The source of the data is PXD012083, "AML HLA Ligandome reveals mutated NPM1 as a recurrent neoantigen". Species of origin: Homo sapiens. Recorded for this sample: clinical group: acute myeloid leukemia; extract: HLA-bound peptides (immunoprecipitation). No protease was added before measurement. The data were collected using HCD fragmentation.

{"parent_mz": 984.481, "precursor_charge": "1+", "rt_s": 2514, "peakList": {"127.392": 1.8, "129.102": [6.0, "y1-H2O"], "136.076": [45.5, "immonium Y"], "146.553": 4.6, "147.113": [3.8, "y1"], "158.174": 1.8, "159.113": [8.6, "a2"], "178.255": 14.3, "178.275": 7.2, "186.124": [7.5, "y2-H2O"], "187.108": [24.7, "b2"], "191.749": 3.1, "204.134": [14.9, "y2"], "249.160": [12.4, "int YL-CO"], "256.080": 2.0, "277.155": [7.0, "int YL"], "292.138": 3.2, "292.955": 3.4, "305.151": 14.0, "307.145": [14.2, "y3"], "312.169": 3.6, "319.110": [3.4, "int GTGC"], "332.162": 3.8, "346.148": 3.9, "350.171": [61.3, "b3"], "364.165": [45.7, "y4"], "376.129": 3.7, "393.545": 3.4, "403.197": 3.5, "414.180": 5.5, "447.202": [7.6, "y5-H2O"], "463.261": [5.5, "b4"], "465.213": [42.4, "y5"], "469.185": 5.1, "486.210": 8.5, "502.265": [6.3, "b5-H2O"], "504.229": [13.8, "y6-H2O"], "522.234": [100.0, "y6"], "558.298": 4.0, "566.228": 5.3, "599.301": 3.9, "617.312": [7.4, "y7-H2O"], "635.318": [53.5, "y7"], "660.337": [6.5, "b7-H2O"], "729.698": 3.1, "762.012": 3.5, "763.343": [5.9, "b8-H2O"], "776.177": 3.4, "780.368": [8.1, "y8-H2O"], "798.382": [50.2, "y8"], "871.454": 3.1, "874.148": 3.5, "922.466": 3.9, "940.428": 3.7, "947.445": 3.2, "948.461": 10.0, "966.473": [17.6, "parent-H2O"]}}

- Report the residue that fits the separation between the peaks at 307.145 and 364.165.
  Taking the difference yields 57.020, in agreement with glycine (G), residue mass 57.021.

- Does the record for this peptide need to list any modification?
  No, none.

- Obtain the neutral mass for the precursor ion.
  In daltons, 983.474, from (m/z − 1.00728) × 1.

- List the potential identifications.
  SVYLGTGCGK (confidence 99%)

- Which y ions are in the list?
  y1, y2, y3, y4, y5, y6, y7 and y8.

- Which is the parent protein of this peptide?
  CDKN2A-interacting protein (CDKN2AIP, Q9NXV6), residues 509 to 518.

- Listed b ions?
  b2, b3 and b4.